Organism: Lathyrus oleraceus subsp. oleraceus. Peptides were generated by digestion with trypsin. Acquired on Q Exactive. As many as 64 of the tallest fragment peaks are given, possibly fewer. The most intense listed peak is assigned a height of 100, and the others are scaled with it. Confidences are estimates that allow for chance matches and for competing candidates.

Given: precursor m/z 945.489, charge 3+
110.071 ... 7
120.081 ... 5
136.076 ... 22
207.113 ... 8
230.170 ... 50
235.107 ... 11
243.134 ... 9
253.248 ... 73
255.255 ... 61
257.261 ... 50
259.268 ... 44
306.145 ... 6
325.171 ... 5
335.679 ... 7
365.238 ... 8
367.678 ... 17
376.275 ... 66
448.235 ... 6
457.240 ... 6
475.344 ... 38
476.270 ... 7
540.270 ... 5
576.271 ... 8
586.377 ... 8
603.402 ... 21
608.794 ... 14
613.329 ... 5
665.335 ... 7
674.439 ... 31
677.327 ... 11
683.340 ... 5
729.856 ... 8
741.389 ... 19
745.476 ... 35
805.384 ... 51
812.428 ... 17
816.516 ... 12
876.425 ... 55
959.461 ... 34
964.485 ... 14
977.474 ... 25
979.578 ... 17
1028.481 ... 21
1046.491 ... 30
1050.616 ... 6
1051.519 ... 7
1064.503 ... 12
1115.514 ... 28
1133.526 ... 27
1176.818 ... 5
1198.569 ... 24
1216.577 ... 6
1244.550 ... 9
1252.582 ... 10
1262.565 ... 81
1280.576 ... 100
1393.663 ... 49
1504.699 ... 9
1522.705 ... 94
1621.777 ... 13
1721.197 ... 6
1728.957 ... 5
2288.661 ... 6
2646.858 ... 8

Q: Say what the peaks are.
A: y1 at 376.275, y2 at 475.344, y3 at 603.402, y4 at 674.439, y5 at 745.476, y6 at 816.516, y7 at 979.578, y8 at 1050.616, b2 at 540.270, b3 at 677.327, b4++ at 367.678, b5 at 805.384, b6 at 876.425, b7 at 977.474, b8 at 1064.503, b9++ at 576.271, b10 at 1280.576, b11 at 1393.663, b12 at 1522.705, b13 at 1621.777, y3-NH3 at 586.377, b2-CH4SO at 476.270, b3-CH4SO at 613.329, b5-CH4SO at 741.389, b6-CH4SO at 812.428, b7-H2O at 959.461, b8-H2O at 1046.491, b9-H2O at 1133.526, b10-CH4SO at 1216.577, b10-H2O at 1262.565, b12-H2O at 1504.699, a1 at 365.238, a10 at 1252.582, internal-YA-CO at 207.113, internal-YA at 235.107, internal-EL at 243.134, internal-AYA at 306.145, immonium H at 110.071, immonium Y at 136.076, tag ion at 230.170

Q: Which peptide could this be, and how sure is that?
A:
1. (tmt)-YM(ox)HGAATSSELEVYAYAAAQVK(tmt) [very high]

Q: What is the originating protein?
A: Xylose isomerase (KIW84_040385, A0A9D4XA28, Pisum sativum), residues 193 to 214.

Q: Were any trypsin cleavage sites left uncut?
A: Missed sites: 0.